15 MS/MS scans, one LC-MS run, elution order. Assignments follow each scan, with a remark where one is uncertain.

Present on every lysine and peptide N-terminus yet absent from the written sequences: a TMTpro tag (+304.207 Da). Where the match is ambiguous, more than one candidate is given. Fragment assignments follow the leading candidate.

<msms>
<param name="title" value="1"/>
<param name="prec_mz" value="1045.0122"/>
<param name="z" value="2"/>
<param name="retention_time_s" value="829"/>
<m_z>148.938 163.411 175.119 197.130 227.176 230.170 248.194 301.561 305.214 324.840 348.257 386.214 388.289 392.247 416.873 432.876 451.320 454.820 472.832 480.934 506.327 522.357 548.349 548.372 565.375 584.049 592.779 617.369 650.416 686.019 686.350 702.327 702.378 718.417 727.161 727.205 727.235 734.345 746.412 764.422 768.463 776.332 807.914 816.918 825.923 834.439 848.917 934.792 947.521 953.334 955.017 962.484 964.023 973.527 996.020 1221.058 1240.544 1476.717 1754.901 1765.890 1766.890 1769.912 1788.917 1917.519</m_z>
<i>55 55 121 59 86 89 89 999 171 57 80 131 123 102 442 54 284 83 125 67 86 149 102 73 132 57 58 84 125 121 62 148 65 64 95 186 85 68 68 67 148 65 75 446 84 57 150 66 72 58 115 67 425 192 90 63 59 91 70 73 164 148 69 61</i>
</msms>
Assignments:
| m/z | ion |
|---|---|
| 451.320 | y1 |
| 522.357 | y2 |
| 392.247 | b1 |
| 548.349 | b2 |
| 764.422 | b4 |
| 617.369 | b3-H2O |
| 746.412 | b4-H2O |
| 962.484 | b6-H3PO4 |
| 996.020 | precursor-H3PO4++ |
| 305.214 | cleaved tag |
Plausible peptides:
1. SRSES[+79.9663]ETSTM[+15.9949]AAK 30%
2. SRSESETS[+79.9663]TM[+15.9949]AAK 20%
3. SRSESET[+79.9663]STM[+15.9949]AAK 15%
4. SRS[+79.9663]ESETSTM[+15.9949]AAK 10%
The doubt is over which residue is modified.
Precursor neutral mass: 2088.010 Da

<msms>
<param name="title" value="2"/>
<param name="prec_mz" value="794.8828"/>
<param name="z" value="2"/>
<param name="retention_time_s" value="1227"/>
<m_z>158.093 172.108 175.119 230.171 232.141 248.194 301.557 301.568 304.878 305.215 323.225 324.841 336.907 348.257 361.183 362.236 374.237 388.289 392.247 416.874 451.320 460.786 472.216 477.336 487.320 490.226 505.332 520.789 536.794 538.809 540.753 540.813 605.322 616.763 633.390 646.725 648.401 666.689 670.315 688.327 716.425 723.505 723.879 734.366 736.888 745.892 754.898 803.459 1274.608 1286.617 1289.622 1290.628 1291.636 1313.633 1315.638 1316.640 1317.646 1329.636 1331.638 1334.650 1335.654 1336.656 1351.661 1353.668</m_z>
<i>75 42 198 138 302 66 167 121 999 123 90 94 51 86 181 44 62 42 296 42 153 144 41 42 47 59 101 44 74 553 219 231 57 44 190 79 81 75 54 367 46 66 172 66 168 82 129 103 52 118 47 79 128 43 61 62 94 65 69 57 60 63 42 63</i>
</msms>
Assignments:
| m/z | ion |
|---|---|
| 175.119 | y1 |
| 232.141 | y2 |
| 361.183 | y3 |
| 490.226 | y4 |
| 688.327 | y6 |
| 392.247 | b1 |
| 505.332 | b2 |
| 633.390 | b3 |
| 158.093 | y1-NH3 |
| 472.216 | y4-H2O |
| 670.315 | y6-H2O |
| 487.320 | b2-H2O |
| 716.425 | b4-H2O |
| 803.459 | b5-H3PO4 |
| 477.336 | a2 |
| 745.892 | precursor-H3PO4++ |
| 305.215 | cleaved tag |
Plausible peptides:
1. SIQTS[+79.9663]PTEEGR 85%
2. SIQT[+79.9663]SPTEEGR 10%
The doubt is over which residue is modified.
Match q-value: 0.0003
Precursor neutral mass: 1587.751 Da
Stretches of unproven order: T4-S5, P6-T7

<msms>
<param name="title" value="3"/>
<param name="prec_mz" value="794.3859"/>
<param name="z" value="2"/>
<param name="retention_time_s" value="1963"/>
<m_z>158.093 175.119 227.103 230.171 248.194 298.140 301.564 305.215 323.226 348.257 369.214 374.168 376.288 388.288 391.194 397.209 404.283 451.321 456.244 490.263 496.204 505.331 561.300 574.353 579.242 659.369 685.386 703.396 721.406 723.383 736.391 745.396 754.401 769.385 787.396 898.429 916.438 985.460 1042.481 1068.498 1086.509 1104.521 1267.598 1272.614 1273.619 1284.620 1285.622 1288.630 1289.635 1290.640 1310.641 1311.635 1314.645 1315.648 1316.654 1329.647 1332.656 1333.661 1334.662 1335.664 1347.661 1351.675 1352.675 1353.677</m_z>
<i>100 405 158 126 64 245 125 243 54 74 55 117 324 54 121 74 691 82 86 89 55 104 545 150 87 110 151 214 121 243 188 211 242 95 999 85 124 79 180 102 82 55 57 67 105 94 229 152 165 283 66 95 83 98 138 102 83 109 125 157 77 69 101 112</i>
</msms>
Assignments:
| m/z | ion |
|---|---|
| 175.119 | y1 |
| 391.194 | y3 |
| 490.263 | y4 |
| 561.300 | y5 |
| 787.396 | y7 |
| 916.438 | y8 |
| 404.283 | b1 |
| 505.331 | b2 |
| 898.429 | b5 |
| 158.093 | y1-NH3 |
| 374.168 | y3-NH3 |
| 769.385 | y7-H2O |
| 985.460 | y9-H3PO4 |
| 1086.509 | y10-H3PO4 |
| 574.353 | b3-H3PO4 |
| 703.396 | b4-H3PO4 |
| 376.288 | a1 |
| 745.396 | precursor-H3PO4++ |
| 227.103 | EP internal |
| 298.140 | PEA internal |
| 397.209 | PEAV internal |
| 305.215 | cleaved tag |
Plausible peptides:
1. VTS[+79.9663]EPEAVSER 99%
Precursor neutral mass: 1586.757 Da
Stretches of unproven order: S9-E10

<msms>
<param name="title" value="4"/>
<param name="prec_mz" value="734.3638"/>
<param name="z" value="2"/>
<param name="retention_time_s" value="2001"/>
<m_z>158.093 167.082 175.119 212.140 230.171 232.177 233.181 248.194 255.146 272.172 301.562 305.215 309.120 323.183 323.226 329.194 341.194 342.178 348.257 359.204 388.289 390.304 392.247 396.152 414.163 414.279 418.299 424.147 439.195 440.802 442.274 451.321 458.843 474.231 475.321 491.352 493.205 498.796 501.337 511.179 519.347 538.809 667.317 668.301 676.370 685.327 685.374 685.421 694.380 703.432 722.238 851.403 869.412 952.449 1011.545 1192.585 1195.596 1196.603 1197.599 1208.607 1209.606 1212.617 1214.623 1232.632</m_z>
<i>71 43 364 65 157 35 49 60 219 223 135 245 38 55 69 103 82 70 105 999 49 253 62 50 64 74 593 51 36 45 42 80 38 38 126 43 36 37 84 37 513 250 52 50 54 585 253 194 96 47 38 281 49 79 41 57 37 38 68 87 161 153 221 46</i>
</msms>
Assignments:
| m/z | ion |
|---|---|
| 175.119 | y1 |
| 272.172 | y2 |
| 359.204 | y3 |
| 474.231 | y4 |
| 685.327 | y6 |
| 418.299 | b1 |
| 519.347 | b2 |
| 158.093 | y1-NH3 |
| 255.146 | y2-NH3 |
| 341.194 | y3-H2O |
| 342.178 | y3-NH3 |
| 667.317 | y6-H2O |
| 668.301 | y6-NH3 |
| 851.403 | y8-H3PO4 |
| 952.449 | y9-H3PO4 |
| 501.337 | b2-H2O |
| 685.421 | b4-H3PO4 |
| 1011.545 | b7-H3PO4 |
| 390.304 | a1 |
| 491.352 | a2 |
| 685.374 | precursor-H3PO4++ |
| 414.163 | PNDS internal |
| 305.215 | cleaved tag |
Plausible peptides:
1. LTPS[+79.9663]PNDSPR 99%
Precursor neutral mass: 1466.713 Da
Stretches of unproven order: P3-S4, P5-N6

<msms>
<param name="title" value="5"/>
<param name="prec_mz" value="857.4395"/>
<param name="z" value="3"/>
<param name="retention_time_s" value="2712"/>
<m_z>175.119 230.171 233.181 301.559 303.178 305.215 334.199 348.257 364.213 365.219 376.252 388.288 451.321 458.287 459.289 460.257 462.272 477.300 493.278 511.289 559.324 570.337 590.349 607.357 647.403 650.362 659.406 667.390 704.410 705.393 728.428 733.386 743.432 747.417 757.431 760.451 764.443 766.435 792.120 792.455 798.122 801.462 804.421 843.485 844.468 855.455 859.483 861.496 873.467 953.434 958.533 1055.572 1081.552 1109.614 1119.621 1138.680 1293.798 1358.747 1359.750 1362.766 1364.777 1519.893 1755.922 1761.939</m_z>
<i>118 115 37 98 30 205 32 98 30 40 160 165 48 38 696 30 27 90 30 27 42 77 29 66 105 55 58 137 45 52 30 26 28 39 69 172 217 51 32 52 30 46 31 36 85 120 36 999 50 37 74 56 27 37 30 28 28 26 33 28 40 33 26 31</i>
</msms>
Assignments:
| m/z | ion |
|---|---|
| 175.119 | y1 |
| 303.178 | y2 |
| 570.337 | y5 |
| 667.390 | y6 |
| 334.199 | y6++ |
| 764.443 | y7 |
| 861.496 | y8 |
| 1293.798 | y9 |
| 647.403 | y9++ |
| 1519.893 | y11 |
| 760.451 | y11++ |
| 376.252 | b1 |
| 650.362 | y6-NH3 |
| 747.417 | y7-NH3 |
| 844.468 | y8-NH3 |
| 859.483 | y13-H3PO4++ |
| 958.533 | y15-H3PO4++ |
| 459.289 | b2-H3PO4 |
| 953.434 | b6-H3PO4 |
| 348.257 | a1 |
| 365.219 | PPAV internal |
| 460.257 | PPPPA internal |
| 462.272 | PPPAV internal |
| 493.278 | PPAVQ internal |
| 559.324 | PPPPAV internal |
| 659.406 | PEK internal |
| 305.215 | cleaved tag |
Plausible peptides:
1. AT[+79.9663]PTES[+79.9663]PEKPPPPAVQR 65%
2. ATPT[+79.9663]ES[+79.9663]PEKPPPPAVQR 35%
The doubt is over which residue is modified.
Precursor neutral mass: 2569.297 Da

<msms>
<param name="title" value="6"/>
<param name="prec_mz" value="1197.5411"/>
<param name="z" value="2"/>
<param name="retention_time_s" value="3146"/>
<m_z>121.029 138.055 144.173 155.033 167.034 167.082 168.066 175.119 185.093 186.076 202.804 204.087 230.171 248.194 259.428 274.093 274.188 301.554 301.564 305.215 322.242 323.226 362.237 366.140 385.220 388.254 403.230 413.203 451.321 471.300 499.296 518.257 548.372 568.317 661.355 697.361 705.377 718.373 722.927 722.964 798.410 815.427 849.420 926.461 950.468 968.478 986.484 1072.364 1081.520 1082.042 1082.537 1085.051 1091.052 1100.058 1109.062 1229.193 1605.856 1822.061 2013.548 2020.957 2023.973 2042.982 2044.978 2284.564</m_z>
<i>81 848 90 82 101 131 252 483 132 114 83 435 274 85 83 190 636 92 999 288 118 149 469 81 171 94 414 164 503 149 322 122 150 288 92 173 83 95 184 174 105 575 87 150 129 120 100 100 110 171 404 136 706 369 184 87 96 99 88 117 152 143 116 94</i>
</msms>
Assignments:
| m/z | ion |
|---|---|
| 175.119 | y1 |
| 274.188 | y2 |
| 403.230 | y3 |
| 518.257 | y4 |
| 718.373 | y6 |
| 815.427 | y7 |
| 362.237 | b1 |
| 499.296 | b2 |
| 385.220 | y3-H2O |
| 926.461 | y8-NH3 |
| 568.317 | b3-H3PO4 |
| 697.361 | b4-H3PO4 |
| 798.410 | b5-H3PO4 |
| 986.484 | b7-H3PO4 |
| 471.300 | a2 |
| 413.203 | PSID internal |
| 305.215 | cleaved tag |
Plausible peptides:
1. GHS[+79.9663]ETSTLSS[+79.9663]QPSIDEVR 30%
2. GHS[+79.9663]ETSTLS[+79.9663]SQPSIDEVR 20%
3. GHSETS[+79.9663]TLSS[+79.9663]QPSIDEVR 5%
4. GHSETST[+79.9663]LSS[+79.9663]QPSIDEVR 5%
The doubt is over which residue is modified.
Precursor neutral mass: 2393.068 Da

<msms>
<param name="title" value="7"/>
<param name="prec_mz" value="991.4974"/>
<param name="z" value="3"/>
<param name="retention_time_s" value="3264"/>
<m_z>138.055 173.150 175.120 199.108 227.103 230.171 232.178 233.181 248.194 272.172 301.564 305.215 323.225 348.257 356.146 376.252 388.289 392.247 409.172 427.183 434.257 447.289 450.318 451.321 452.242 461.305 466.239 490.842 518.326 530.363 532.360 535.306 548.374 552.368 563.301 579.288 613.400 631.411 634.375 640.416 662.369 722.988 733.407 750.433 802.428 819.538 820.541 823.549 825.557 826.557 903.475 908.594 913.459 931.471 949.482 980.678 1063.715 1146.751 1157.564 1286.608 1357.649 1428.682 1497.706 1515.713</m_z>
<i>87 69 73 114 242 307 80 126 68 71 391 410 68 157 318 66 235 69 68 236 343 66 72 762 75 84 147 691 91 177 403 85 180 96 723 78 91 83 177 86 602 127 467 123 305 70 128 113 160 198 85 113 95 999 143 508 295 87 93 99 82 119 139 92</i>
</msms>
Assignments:
| m/z | ion |
|---|---|
| 451.321 | y1 |
| 980.678 | y3 |
| 490.842 | y3++ |
| 434.257 | b1 |
| 563.301 | b2 |
| 662.369 | b3 |
| 733.407 | b4 |
| 949.482 | b6 |
| 1063.715 | y4-H3PO4 |
| 532.360 | y4-H3PO4++ |
| 631.411 | y6-H3PO4++ |
| 750.433 | y8-H3PO4++ |
| 802.428 | b5-H2O |
| 931.471 | b6-H2O |
| 1157.564 | b8-H2O |
| 1286.608 | b9-H2O |
| 1357.649 | b10-H2O |
| 1428.682 | b11-H2O |
| 1515.713 | b12-H3PO4 |
| 535.306 | a2 |
| 634.375 | a3 |
| 199.108 | PT internal |
| 227.103 | EP internal |
| 356.146 | EPE internal |
| 427.183 | PEEA internal |
| 530.363 | PK internal |
| 305.215 | cleaved tag |
Plausible peptides:
1. EEVASEPEEAAS[+79.9663]PTT[+79.9663]PKK 60%
2. EEVAS[+79.9663]EPEEAASPTT[+79.9663]PKK 35%
The doubt is over which residue is modified.
Precursor neutral mass: 2971.470 Da

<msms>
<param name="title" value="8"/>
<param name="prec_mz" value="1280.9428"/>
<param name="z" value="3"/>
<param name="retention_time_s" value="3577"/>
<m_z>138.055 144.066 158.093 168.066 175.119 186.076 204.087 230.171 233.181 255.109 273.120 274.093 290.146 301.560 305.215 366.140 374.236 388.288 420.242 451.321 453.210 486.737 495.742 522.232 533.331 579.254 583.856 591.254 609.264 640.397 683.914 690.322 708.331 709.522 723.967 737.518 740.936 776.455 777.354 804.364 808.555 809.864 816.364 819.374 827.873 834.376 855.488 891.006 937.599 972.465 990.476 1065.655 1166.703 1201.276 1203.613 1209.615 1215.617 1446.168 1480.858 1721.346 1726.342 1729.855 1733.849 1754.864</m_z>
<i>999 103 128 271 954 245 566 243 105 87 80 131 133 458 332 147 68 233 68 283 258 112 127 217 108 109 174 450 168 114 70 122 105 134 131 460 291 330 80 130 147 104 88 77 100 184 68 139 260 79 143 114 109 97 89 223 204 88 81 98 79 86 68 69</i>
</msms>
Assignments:
| m/z | ion |
|---|---|
| 175.119 | y1 |
| 290.146 | y2 |
| 453.210 | y3 |
| 737.518 | b1 |
| 808.555 | b2 |
| 937.599 | b3 |
| 1065.655 | b5 |
| 533.331 | b5++ |
| 1166.703 | b6 |
| 583.856 | b6++ |
| 640.397 | b7++ |
| 683.914 | b8++ |
| 1480.858 | b9 |
| 740.936 | b9++ |
| 776.455 | b10++ |
| 855.488 | b12++ |
| 891.006 | b13++ |
| 158.093 | y1-NH3 |
| 273.120 | y2-NH3 |
| 522.232 | y4-H3PO4 |
| 609.264 | y5-H3PO4 |
| 708.331 | y6-H3PO4 |
| 690.322 | y13-H3PO4++ |
| 709.522 | a1 |
| 305.215 | cleaved tag |
Plausible peptides:
1. KAEGATLSNATGAVESTS[+79.9663]QAGDRGSVSS[+79.9663]YDR 35%
2. KAEGATLSNATGAVES[+79.9663]TSQAGDRGSVSS[+79.9663]YDR 25%
3. KAEGATLSNATGAVESTSQAGDRGS[+79.9663]VSS[+79.9663]YDR 20%
4. KAEGATLSNATGAVEST[+79.9663]SQAGDRGSVSS[+79.9663]YDR 10%
The doubt is over which residue is modified.
Precursor neutral mass: 3839.807 Da

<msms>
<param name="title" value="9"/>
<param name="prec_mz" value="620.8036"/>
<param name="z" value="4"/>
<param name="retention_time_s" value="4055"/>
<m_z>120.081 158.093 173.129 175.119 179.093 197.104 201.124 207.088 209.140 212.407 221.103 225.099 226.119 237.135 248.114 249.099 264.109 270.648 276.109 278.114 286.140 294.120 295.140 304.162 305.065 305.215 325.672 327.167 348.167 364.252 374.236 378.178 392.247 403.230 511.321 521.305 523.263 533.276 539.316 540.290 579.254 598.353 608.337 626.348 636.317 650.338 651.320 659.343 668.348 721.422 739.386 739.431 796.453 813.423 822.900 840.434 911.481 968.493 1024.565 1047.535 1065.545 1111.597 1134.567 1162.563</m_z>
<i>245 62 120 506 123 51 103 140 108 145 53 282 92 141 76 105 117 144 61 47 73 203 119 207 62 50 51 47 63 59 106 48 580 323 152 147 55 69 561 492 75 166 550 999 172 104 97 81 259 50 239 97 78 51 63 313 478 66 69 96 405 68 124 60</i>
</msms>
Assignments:
| m/z | ion |
|---|---|
| 175.119 | y1 |
| 304.162 | y2 |
| 403.230 | y3 |
| 540.290 | y4 |
| 270.648 | y4++ |
| 668.348 | y5 |
| 739.386 | y6 |
| 840.434 | y7 |
| 968.493 | y8 |
| 1065.545 | y9 |
| 533.276 | y9++ |
| 392.247 | b1 |
| 539.316 | b2 |
| 626.348 | b3 |
| 739.431 | b4 |
| 796.453 | b5 |
| 911.481 | b6 |
| 1024.565 | b7 |
| 1111.597 | b8 |
| 158.093 | y1-NH3 |
| 523.263 | y4-NH3 |
| 650.338 | y5-H2O |
| 651.320 | y5-NH3 |
| 325.672 | y5-H2O++ |
| 1047.535 | y9-H2O |
| 1134.567 | y10-H3PO4 |
| 636.317 | y11-H3PO4++ |
| 521.305 | b2-H2O |
| 608.337 | b3-H2O |
| 721.422 | b4-H2O |
| 659.343 | b10-H3PO4++ |
| 364.252 | a1 |
| 511.321 | a2 |
| 598.353 | a3 |
| 173.129 | SL-CO internal |
| 197.104 | SH-CO internal |
| 201.124 | SL internal |
| 207.088 | SH-H2O internal |
| 209.140 | HV-CO internal |
| 225.099 | SH internal |
| 226.119 | PQ internal |
| 237.135 | HV internal |
| 286.140 | LGD internal |
| 305.065 | HS[+79.9663] internal |
| 327.167 | PQT internal |
| 120.081 | imm. F |
| 305.215 | cleaved tag |
Plausible peptides:
1. SFSLGDLSHS[+79.9663]PQTAQHVER 99%
Precursor neutral mass: 2479.185 Da
Stretches of unproven order: H9-S10

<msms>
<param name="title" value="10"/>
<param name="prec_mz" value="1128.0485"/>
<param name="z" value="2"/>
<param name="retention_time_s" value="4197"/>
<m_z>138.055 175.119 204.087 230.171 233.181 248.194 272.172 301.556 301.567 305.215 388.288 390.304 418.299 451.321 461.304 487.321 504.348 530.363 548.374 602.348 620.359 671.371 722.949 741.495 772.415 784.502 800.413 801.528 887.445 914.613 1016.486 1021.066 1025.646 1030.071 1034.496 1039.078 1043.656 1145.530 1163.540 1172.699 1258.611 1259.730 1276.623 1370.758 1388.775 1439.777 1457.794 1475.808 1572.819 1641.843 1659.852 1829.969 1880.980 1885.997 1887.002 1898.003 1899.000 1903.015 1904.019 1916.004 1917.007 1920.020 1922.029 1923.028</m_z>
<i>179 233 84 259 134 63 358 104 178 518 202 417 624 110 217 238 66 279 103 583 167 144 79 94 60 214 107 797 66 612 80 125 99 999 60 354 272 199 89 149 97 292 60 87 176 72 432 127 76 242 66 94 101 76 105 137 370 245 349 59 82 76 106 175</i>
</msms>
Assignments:
| m/z | ion |
|---|---|
| 175.119 | y1 |
| 272.172 | y2 |
| 801.528 | y4 |
| 914.613 | y5 |
| 1043.656 | y6 |
| 1172.699 | y7 |
| 1259.730 | y8 |
| 1388.775 | y9 |
| 418.299 | b1 |
| 784.502 | y4-NH3 |
| 1025.646 | y6-H2O |
| 1370.758 | y9-H2O |
| 1457.794 | y10-H3PO4 |
| 1572.819 | y11-H3PO4 |
| 487.321 | b2-H3PO4 |
| 602.348 | b3-H3PO4 |
| 390.304 | a1 |
| 530.363 | PK internal |
| 305.215 | cleaved tag |
Plausible peptides:
1. IS[+79.9663]DS[+79.9663]ESEELPKPR 99%
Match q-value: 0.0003
Precursor neutral mass: 2254.082 Da
Stretches of unproven order: S2-S4, P10-K11

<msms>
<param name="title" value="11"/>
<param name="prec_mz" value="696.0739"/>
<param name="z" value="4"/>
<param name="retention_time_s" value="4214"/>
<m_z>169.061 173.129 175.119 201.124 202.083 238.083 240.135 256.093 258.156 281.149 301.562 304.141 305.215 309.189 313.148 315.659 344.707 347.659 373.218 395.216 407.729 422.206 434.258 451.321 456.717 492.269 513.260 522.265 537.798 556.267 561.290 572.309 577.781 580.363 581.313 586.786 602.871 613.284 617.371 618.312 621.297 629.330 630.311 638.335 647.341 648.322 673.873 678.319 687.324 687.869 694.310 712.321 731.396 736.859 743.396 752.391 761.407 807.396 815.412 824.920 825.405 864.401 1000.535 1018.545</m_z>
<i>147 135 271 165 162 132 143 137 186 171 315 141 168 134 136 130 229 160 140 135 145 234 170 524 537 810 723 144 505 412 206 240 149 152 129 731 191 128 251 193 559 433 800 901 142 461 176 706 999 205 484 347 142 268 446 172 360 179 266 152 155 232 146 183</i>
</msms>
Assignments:
| m/z | ion |
|---|---|
| 175.119 | y1 |
| 556.267 | y4 |
| 422.206 | b5++ |
| 522.265 | b7++ |
| 586.786 | b8++ |
| 687.324 | b10++ |
| 736.859 | b11++ |
| 258.156 | y2-CH4SO |
| 395.216 | y3-CH4SO |
| 492.269 | y4-CH4SO |
| 313.148 | y5-H3PO4++ |
| 712.321 | y6-H3PO4 |
| 617.371 | b3-H3PO4 |
| 309.189 | b3-H3PO4++ |
| 344.707 | b4-H3PO4++ |
| 373.218 | b5-H3PO4++ |
| 456.717 | b6-H2O++ |
| 513.260 | b7-H2O++ |
| 537.798 | b8-H3PO4++ |
| 577.781 | b8-H2O++ |
| 581.313 | b9-H3PO4++ |
| 621.297 | b9-H2O++ |
| 638.335 | b10-H3PO4++ |
| 678.319 | b10-H2O++ |
| 687.869 | b11-H3PO4++ |
| 752.391 | b12-H3PO4++ |
| 864.401 | b14-H2O++ |
| 173.129 | SL-CO internal |
| 201.124 | SL internal |
| 202.083 | SN internal |
| 305.215 | cleaved tag |
Plausible peptides:
1. RSS[+79.9663]AGSLESNVEGSIISS[+79.9663]PHM[+15.9949]R 60%
2. RS[+79.9663]SAGSLESNVEGSIISS[+79.9663]PHM[+15.9949]R 35%
The doubt is over which residue is modified.
Precursor neutral mass: 2780.266 Da

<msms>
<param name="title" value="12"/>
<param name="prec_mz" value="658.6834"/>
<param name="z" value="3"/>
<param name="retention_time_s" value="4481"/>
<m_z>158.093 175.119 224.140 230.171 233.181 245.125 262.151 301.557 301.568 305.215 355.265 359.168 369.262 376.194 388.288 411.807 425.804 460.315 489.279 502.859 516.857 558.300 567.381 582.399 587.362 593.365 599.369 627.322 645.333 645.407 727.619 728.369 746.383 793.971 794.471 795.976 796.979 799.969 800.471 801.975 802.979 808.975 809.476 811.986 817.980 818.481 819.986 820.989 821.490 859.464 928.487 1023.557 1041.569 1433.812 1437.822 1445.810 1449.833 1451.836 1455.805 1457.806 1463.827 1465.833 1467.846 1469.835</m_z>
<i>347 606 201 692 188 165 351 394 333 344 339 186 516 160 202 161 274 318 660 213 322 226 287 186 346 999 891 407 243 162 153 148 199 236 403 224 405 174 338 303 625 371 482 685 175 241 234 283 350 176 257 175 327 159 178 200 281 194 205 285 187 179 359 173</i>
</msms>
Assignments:
| m/z | ion |
|---|---|
| 175.119 | y1 |
| 262.151 | y2 |
| 376.194 | y3 |
| 489.279 | y4 |
| 369.262 | b1++ |
| 425.804 | b2++ |
| 158.093 | y1-NH3 |
| 245.125 | y2-NH3 |
| 359.168 | y3-NH3 |
| 558.300 | y5-H3PO4 |
| 645.333 | y6-H3PO4 |
| 746.383 | y7-H3PO4 |
| 859.464 | y8-H3PO4 |
| 460.315 | b3-H3PO4++ |
| 516.857 | b4-H3PO4++ |
| 567.381 | b5-H3PO4++ |
| 305.215 | cleaved tag |
Plausible peptides:
1. KLS[+79.9663]LTSS[+79.9663]LNSR 90%
2. KLS[+79.9663]LTS[+79.9663]SLNSR 5%
The doubt is over which residue is modified.
Precursor neutral mass: 1973.028 Da
Stretches of unproven order: S3-S7

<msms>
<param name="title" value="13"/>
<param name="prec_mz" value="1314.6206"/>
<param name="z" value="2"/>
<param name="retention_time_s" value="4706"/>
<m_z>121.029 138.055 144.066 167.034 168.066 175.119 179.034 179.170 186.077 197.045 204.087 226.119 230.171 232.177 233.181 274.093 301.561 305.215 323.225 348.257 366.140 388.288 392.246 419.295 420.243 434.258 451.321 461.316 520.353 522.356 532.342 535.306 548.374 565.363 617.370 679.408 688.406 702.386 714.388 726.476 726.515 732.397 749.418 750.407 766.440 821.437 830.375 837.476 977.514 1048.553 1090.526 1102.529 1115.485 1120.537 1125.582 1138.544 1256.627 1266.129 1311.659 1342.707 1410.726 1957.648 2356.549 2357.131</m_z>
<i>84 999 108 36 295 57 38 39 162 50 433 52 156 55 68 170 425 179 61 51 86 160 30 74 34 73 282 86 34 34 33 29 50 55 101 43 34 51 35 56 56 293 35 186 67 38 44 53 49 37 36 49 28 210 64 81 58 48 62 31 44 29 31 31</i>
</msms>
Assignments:
| m/z | ion |
|---|---|
| 451.321 | y1 |
| 565.363 | y2 |
| 679.408 | y3 |
| 766.440 | y4 |
| 837.476 | y5 |
| 1125.582 | y9 |
| 1311.659 | y10 |
| 1410.726 | y11 |
| 461.316 | b1 |
| 830.375 | b4 |
| 749.418 | y4-NH3 |
| 617.370 | b3-H3PO4 |
| 732.397 | b4-H3PO4 |
| 1120.537 | b7-H3PO4 |
| 520.353 | a2 |
| 305.215 | cleaved tag |
Plausible peptides:
1. RSS[+79.9663]DSWDVWGSGSASNNK 40%
2. RS[+79.9663]SDSWDVWGSGSASNNK 30%
3. RSSDS[+79.9663]WDVWGSGSASNNK 30%
The doubt is over which residue is modified.
Precursor neutral mass: 2627.227 Da

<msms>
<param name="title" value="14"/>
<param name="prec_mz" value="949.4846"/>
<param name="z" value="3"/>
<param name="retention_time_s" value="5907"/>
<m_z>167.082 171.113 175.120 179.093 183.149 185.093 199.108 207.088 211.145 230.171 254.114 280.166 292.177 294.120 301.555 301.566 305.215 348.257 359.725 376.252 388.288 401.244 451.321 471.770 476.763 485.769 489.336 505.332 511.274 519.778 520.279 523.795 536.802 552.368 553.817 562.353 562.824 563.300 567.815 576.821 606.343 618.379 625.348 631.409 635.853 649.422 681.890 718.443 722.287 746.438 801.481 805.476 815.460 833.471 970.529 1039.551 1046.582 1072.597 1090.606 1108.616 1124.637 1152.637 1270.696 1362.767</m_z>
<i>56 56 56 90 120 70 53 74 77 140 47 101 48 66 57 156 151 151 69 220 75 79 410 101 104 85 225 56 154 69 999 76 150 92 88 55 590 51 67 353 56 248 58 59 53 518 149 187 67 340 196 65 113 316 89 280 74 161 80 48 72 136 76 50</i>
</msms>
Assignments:
| m/z | ion |
|---|---|
| 451.321 | y1 |
| 552.368 | y2 |
| 649.422 | y3 |
| 376.252 | b1 |
| 489.336 | b2 |
| 618.379 | b3 |
| 746.438 | b4 |
| 833.471 | b5 |
| 970.529 | b6 |
| 485.769 | b6++ |
| 631.409 | y3-H2O |
| 718.443 | y4-H3PO4 |
| 359.725 | y4-H3PO4++ |
| 1090.606 | y8-H3PO4 |
| 815.460 | b5-H2O |
| 476.763 | b6-H2O++ |
| 1039.551 | b7-H3PO4 |
| 520.279 | b7-H3PO4++ |
| 1152.637 | b8-H3PO4 |
| 576.821 | b8-H3PO4++ |
| 625.348 | b9-H3PO4++ |
| 1362.767 | b10-H3PO4 |
| 681.890 | b10-H3PO4++ |
| 348.257 | a1 |
| 805.476 | a5 |
| 167.082 | PS-H2O internal |
| 171.113 | PT-CO internal |
| 183.149 | LP-CO internal |
| 185.093 | PS internal |
| 199.108 | PT internal |
| 211.145 | LP internal |
| 305.215 | cleaved tag |
Plausible peptides:
1. ALEQSHS[+79.9663]LPLPTPSSTS[+79.9663]PTK 85%
2. ALEQSHS[+79.9663]LPLPT[+79.9663]PSSTSPTK 10%
The doubt is over which residue is modified.
Precursor neutral mass: 2845.432 Da
Stretches of unproven order: S7-S17

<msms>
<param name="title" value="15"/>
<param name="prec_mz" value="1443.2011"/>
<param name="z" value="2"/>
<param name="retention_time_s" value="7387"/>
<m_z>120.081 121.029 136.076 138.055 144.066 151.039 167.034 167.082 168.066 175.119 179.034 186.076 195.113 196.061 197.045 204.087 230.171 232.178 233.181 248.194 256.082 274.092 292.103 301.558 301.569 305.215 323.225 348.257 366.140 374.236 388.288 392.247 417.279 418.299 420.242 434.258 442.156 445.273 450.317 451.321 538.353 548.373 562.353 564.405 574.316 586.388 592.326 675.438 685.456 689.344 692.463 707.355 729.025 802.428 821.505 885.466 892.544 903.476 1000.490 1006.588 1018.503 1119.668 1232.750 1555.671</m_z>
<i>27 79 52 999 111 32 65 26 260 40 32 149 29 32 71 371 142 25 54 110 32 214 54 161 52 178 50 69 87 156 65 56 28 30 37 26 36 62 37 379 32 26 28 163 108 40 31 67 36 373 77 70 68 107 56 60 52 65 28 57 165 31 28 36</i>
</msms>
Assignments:
| m/z | ion |
|---|---|
| 451.321 | y1 |
| 564.405 | y2 |
| 692.463 | y3 |
| 821.505 | y4 |
| 892.544 | y5 |
| 1006.588 | y6 |
| 1119.668 | y7 |
| 1232.750 | y8 |
| 885.466 | y13++ |
| 675.438 | y3-NH3 |
| 445.273 | b2-H3PO4 |
| 574.316 | b3-H3PO4 |
| 689.344 | b4-H3PO4 |
| 802.428 | b5-H3PO4 |
| 903.476 | b6-H3PO4 |
| 1018.503 | b7-H3PO4 |
| 1555.671 | b12-H3PO4 |
| 136.076 | imm. Y |
| 305.215 | cleaved tag |
Plausible peptides:
1. S[+79.9663]AEDLTDGSYDDILNAEQLK 98%
Precursor neutral mass: 2884.388 Da
Stretches of unproven order: S1-D7, G8-D12

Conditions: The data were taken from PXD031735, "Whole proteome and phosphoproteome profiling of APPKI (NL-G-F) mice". Origin (species): Mus musculus. Experimental condition: material: brain. The peptides result from digestion with trypsin. Acquisition: HCD on Q Exactive HF.